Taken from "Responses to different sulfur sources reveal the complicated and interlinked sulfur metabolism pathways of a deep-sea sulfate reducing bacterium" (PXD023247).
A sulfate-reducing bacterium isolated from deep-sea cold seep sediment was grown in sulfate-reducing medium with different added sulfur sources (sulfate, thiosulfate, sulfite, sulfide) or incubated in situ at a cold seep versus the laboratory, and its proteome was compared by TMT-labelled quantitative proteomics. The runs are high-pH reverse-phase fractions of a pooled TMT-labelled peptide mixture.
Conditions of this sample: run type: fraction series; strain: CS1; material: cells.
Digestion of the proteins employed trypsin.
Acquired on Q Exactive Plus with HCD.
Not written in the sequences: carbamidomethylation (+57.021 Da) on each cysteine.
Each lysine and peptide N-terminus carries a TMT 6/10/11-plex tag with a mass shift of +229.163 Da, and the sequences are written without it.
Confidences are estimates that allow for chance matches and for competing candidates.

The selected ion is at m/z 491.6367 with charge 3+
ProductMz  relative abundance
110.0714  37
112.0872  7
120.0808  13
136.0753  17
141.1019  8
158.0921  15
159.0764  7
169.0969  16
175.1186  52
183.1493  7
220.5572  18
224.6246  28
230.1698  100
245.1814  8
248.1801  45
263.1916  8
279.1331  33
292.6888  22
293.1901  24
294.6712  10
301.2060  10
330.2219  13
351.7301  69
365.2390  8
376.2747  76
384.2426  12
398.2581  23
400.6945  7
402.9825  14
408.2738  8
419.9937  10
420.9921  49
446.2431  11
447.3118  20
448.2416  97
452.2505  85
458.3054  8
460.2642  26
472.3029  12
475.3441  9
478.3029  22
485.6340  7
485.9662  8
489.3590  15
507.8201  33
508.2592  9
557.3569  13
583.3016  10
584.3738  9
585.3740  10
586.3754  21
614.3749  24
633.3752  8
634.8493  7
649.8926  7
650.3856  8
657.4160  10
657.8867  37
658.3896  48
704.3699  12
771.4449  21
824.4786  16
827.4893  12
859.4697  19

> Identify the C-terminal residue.
Arginine, symbol R.

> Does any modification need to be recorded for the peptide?
No, none to report.

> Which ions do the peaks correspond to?
175.1186 = y1 +R, 771.4449 = y8, 351.7301 = b2(2+) +KD, 408.2738 = b3(2+) +L, 472.3029 = b5(2+) +GA, 507.8201 = b6(2+) +A, 557.3569 = b7(2+) +V, 614.3749 = b8(2+) +N, 649.8926 = b9(2+) +A, 158.0921 = y1-NH3, 485.6340 = p-H2O(3+), 112.0872 = imm. R-NH3, 230.1698 = whole tag, 485.9662 = p-H2O(3+) iso1

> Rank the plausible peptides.
KDLGAAVNAR (99%)

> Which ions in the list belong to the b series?
b2, b3, b5, b6, b7, b8 and b9.